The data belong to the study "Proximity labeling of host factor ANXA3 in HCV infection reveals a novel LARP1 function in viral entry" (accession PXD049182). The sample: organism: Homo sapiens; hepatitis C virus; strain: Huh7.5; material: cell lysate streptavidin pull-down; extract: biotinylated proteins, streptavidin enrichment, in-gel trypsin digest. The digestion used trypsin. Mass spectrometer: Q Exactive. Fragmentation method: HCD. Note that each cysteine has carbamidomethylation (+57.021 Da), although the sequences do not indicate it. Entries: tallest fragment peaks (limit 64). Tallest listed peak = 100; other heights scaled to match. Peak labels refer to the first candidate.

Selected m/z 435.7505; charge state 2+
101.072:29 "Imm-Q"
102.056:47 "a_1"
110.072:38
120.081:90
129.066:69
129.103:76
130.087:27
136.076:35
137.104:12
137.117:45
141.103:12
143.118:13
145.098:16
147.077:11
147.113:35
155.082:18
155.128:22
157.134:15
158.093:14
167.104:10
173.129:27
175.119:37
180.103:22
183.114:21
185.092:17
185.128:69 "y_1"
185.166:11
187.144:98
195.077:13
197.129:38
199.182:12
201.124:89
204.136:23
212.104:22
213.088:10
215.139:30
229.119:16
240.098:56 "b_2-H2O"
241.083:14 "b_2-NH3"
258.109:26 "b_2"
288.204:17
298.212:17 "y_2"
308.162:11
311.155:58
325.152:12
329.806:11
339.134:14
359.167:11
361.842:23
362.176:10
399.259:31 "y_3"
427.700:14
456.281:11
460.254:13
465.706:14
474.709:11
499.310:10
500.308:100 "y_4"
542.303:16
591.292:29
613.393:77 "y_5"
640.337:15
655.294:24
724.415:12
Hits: {"EQITTLR(+10)": "99%"}
Modifications: a heavy SILAC label on R7
Elemental formula: C30[13C]6H65N7[15N]4O13
Calculated monoisotopic mass: 869.4846 Da
Matched intensity: 25%
Backbone bonds with an ion: 5 of 6
From protein: Protein bicaudal D homolog 2 (BICD2, Q8TD16)
Position in protein: 688-694
Observed mass: 869.486 Da